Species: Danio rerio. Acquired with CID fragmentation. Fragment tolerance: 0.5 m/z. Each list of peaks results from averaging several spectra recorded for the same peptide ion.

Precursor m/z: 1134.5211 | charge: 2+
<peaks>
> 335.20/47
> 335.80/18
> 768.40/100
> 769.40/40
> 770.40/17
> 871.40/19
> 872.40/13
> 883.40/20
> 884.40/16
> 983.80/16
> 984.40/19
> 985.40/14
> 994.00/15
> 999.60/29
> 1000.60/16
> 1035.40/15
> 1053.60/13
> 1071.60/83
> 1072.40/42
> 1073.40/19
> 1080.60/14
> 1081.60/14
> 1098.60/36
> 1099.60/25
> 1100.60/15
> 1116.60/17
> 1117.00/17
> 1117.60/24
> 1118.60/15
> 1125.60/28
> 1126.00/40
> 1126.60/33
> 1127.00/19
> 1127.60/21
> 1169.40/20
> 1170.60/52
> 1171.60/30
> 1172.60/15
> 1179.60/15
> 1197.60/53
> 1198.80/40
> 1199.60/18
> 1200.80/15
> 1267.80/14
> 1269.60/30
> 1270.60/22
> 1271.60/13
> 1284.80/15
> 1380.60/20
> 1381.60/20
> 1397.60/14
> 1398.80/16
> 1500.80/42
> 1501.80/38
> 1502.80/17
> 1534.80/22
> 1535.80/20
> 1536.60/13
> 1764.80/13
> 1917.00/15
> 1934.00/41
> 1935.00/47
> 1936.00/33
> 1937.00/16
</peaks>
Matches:
1. GILGYTEHQVVSTDFNGDC[Carbamidomethyl]R [very high, 99%]
PTMs: carbamidomethylation on C19 | Theoretical neutral mass: 2267.0277 Da | Intensity explained: 66% | Bonds covered: 10 of 19 | Species: Danio rerio | Order not fixed by the main ion series: G1-Y5, T6-E7, F15-D18, C19-R20
Ion assignments: 335.20 -> y2, 768.40 -> y6, 769.40 -> y6 13C, 871.40 -> b8, 872.40 -> b8 13C, 883.40 -> y7, 984.40 -> y8, 985.40 -> y8 13C, 999.60 -> b9, 1000.60 -> b9 13C, 1071.60 -> y9, 1072.40 -> y9 13C, 1080.60 -> b10-H2O, 1098.60 -> b10, 1099.60 -> b10 13C, 1126.00 -> p-H2O 2+, 1170.60 -> y10, 1171.60 -> y10 13C, 1179.60 -> b11-H2O, 1197.60 -> b11, 1267.80 -> b12-NH3, 1269.60 -> y11, 1270.60 -> y11 13C, 1284.80 -> b12, 1380.60 -> y12-NH3, 1381.60 -> y12-NH3 13C, 1397.60 -> y12, 1500.80 -> b14, 1501.80 -> b14 13C, 1534.80 -> y13, 1535.80 -> y13 13C, 1764.80 -> y15, 1917.00 -> b18-NH3, 1934.00 -> b18, 1935.00 -> b18 13C